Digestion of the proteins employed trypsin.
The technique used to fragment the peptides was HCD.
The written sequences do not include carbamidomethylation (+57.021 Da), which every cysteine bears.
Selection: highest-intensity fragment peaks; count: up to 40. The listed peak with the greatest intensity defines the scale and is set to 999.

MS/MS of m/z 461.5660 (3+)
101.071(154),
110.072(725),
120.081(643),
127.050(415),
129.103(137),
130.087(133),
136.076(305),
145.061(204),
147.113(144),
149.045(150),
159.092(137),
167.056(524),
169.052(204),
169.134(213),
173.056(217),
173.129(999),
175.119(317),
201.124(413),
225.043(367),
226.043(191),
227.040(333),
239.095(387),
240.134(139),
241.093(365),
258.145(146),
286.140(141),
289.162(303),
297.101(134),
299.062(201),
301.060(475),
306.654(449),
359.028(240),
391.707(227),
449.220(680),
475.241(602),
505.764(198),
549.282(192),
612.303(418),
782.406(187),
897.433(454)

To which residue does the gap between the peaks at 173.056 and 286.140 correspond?
They sit 113.084 apart, and that matches leucine or isoleucine (L/I) (residue mass 113.084).

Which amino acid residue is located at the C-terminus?
Arginine (R)

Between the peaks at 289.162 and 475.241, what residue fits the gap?
Spacing 186.079 -> tryptophan (W), residue mass 186.079.

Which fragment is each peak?
175.119 → y1
289.162 → y3
475.241 → y4
612.303 → y5
306.654 → y5 2+
782.406 → y7
391.707 → y7 2+
897.433 → y8
449.220 → y8 2+
505.764 → y9 2+
549.282 → y10 2+
173.056 → b2
286.140 → b3
145.061 → a2
258.145 → a3
173.129 → LS-CO internal
201.124 → LS internal
110.072 → Imm-H
159.092 → Imm-W

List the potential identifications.
GDLSLN(deam)GIHWGGR
Match probability: 99%

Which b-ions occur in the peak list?
b2 and b3.